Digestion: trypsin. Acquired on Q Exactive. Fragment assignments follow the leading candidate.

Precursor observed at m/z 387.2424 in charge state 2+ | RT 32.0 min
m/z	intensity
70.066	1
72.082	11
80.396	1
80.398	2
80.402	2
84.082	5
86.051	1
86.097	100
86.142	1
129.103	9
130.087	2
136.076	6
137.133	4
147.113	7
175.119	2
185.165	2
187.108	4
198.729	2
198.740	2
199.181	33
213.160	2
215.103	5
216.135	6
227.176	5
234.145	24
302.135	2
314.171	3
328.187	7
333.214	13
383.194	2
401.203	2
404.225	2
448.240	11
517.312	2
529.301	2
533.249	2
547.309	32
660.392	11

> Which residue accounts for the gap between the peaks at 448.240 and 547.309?
The distance between the peaks is 99.069, which fits the residue mass of valine (V), 99.068.

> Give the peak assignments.
imm V = 72.082, imm K-NH3 = 84.082, imm L/I = 86.097, y1-H2O = 129.103, y1-NH3 = 130.087, y1 = 147.113, IV-CO internal = 185.165, VS internal = 187.108, a2 = 199.181, IV internal = 213.160, VD internal = 215.103, y2-H2O = 216.135, b2 = 227.176, y2 = 234.145, DVS internal = 302.135, VDV internal = 314.171, IVD internal = 328.187, y3 = 333.214, VDVS internal = 401.203, y4 = 448.240, y5-H2O = 529.301, y5 = 547.309, y6 = 660.392

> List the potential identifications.
IIVDVSK (0.99)

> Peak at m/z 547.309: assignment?
That's y5 at m/z 547.309, in other words the last 5 residues (VDVSK), charge 1+.

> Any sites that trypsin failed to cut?
No site was missed.